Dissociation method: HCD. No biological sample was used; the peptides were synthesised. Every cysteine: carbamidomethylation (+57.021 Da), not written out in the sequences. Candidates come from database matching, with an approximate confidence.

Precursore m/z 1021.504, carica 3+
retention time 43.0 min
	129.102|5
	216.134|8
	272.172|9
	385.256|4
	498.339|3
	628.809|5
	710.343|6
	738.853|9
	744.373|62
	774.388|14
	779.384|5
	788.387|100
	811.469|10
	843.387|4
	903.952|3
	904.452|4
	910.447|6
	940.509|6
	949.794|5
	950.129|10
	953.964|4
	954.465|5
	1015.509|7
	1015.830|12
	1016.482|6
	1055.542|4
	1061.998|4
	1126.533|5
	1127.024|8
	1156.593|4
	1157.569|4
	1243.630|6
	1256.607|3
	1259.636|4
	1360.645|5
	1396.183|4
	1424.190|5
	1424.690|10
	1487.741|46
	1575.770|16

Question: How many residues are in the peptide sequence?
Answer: The peptide has 28 residues.

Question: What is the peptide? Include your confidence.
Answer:
- SKPQDTADKDAVYGVPFSTDEPTDIIPR (0.99)

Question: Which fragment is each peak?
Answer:
b2: 216.13
y2: 272.17
y3: 385.26
y4: 498.34
b12²⁺: 628.81
b13²⁺: 710.34
b14²⁺: 738.85
y13²⁺: 744.37
b15-H2O²⁺: 779.38
b15²⁺: 788.39
y7: 811.47
b8: 843.39
y16²⁺: 903.95
y16²⁺ iso1: 904.45
b17²⁺: 910.45
y8: 940.51
y26³⁺: 949.79
y26³⁺ iso1: 950.13
b18²⁺: 953.96
b9-NH3: 954.47
p-H2O³⁺: 1015.51
p-NH3³⁺: 1015.83
y9: 1055.54
b20²⁺: 1062.00
b21²⁺: 1126.53
y10: 1156.59
y11: 1243.63
b12: 1256.61
b26²⁺: 1396.18
y26²⁺: 1424.19
y26²⁺ iso1: 1424.69
y13: 1487.74
b15: 1575.77